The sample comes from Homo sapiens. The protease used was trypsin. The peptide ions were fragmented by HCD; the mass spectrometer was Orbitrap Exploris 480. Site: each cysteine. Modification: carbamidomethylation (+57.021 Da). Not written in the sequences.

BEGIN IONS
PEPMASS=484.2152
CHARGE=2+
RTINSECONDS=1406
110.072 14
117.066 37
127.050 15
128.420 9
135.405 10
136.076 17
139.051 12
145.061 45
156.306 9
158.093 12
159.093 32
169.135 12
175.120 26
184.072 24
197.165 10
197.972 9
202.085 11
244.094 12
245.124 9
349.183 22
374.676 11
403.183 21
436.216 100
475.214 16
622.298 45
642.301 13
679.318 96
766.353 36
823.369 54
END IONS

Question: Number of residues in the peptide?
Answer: 10 residues.

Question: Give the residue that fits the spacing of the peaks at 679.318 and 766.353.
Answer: It works out to 87.035, which fits serine (S) (residue mass 87.032).

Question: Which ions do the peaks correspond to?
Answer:
175.120  y1 +R
349.183  y3 +SS
436.216  y4 +S
622.298  y5 +W
679.318  y6 +G
766.353  y7 +S
823.369  y8 +G
145.061  b2 +GS
202.085  b3 +G
158.093  y1-17
245.124  y2-17
374.676  y7-18^2+
403.183  y8-18^2+
127.050  b2-18
184.072  b3-18
117.066  a2
475.214  prec-18^2+
159.093  immonium W

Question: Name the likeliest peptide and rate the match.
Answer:
  GSGSGWSSSR (0.99)